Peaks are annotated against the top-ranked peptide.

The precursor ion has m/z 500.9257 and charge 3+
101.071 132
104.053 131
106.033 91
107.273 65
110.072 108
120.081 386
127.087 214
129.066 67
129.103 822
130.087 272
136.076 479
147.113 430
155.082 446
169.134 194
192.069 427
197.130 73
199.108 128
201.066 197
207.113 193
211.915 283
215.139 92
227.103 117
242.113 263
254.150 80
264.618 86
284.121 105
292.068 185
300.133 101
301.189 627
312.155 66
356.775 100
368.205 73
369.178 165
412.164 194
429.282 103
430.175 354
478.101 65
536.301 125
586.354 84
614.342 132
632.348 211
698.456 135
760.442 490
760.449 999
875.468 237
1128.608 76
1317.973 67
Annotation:
147.11,y(1) +K
197.13,y(3) 2+ +VF
760.45,y(6) +PNR
875.47,y(7) +D
536.30,y(9) 2+ +PV
1128.61,y(10) +G
155.08,b(2) +PG
242.11,b(3) +S
430.18,b(5) +MG
129.10,y(1)-H2O
130.09,y(1)-NH3
412.16,b(5)-H2O
127.09,a(2)
254.15,internal GPV
312.16,internal PVD
368.21,internal PNR
369.18,internal GPVD
614.34,internal PNRVF
104.05,imm. M
120.08,imm. F
Proposed peptides:
1) PGSMGPVDPNRVFK - almost certain
Modified residues: none
Elemental formula: C66H105N19O19S
Calculated monoisotopic mass: 1499.7555 Da
Precursor error: -0.1 ppm
Intensity explained: 53%
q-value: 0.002
Protein: Large ribosomal subunit protein uL3 (rplC, P42920)
Protein positions: 143-156

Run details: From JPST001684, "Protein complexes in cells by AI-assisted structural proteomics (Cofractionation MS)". The sample was prepared from Bacillus subtilis subsp. subtilis str. 168. Conditions of this sample: strain: 168. The digestion used trypsin. Tandem mass spectra were obtained on Q Exactive.